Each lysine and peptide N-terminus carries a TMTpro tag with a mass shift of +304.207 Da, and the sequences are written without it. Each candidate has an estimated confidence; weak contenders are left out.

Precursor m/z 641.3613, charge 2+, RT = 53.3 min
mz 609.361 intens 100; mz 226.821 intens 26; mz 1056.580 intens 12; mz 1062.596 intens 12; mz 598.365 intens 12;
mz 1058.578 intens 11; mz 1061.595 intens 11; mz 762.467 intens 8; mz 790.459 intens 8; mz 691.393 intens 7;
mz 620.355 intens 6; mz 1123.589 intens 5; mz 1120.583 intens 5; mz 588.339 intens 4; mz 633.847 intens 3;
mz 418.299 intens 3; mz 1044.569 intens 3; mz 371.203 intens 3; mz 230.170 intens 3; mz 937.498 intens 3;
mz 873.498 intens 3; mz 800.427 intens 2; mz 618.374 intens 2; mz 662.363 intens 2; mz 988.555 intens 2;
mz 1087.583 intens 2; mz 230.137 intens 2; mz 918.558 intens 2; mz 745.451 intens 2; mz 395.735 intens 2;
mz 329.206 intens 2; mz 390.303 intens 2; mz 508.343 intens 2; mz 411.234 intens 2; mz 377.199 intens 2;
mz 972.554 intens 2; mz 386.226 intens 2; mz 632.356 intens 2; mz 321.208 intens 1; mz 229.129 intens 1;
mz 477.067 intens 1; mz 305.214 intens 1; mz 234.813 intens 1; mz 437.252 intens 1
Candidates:
- LSDAVM(ox)VAR	90%
Mods: oxidation on M6
Elemental formula: C48[13C]7H97N13[15N]2O17S
Theoretical neutral mass: 1280.7083 Da
Precursor mass error: -0.2 ppm
Explained intensity: 55%
Bonds covered: 5 of 8
Protein's organism: Bdellovibrio bacteriovorus
Neutral mass: 1280.708 Da
Residues whose order the peaks leave open: S2-D3, V7-R9
Fragment ions: 229.129 (y2-NH3), 305.214 (tag ion), 390.303 (a1), 418.299 (b1), 598.365 (y6-CH4SO), 609.361 (p-CH4SO 2+), 620.355 (b3), 632.356 (p-H2O 2+), 662.363 (y6), 691.393 (b4), 762.467 (a5), 790.459 (b5), 800.427 (y8-CH4SO), 873.498 (b6-CH4SO), 937.498 (b6)

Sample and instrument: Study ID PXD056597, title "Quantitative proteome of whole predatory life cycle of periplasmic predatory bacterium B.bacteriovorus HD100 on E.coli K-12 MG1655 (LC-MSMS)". The sample was obtained from Bdellovibrio bacteriovorus HD100. The sample: strain: HD100 and K-12 MG1655; material: cell pellet; genotype: wild type; medium: Ca/HEPES buffer. Protein digestion was performed with trypsin. Source instrument: Orbitrap Fusion Lumos.